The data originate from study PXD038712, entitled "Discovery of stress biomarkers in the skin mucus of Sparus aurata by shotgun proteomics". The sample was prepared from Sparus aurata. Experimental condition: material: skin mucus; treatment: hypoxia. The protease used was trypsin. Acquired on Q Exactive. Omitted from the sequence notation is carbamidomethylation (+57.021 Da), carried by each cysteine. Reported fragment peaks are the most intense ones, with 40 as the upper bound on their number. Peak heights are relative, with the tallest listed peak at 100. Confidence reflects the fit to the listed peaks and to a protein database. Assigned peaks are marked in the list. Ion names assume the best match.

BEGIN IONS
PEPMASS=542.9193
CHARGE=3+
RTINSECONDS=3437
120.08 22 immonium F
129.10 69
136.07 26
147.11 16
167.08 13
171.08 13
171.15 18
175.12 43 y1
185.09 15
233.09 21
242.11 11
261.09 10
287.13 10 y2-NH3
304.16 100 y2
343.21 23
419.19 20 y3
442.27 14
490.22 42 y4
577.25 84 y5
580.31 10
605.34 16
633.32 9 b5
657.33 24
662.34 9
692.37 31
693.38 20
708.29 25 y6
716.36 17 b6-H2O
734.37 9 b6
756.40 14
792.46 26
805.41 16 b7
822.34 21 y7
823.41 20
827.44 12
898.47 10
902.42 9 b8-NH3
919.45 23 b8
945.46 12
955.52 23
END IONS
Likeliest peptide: KFLDETANMSADER
Reliability: 99%
Other candidates: none close
Formula: C67H107N19O26S
Matched intensity: 49%
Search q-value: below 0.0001
From protein: Ubiquitin carboxyl-terminal hydrolase (UCHL1, A0A671YXK2)
Protein positions: 113-126
Neutral mass: 1625.736 Da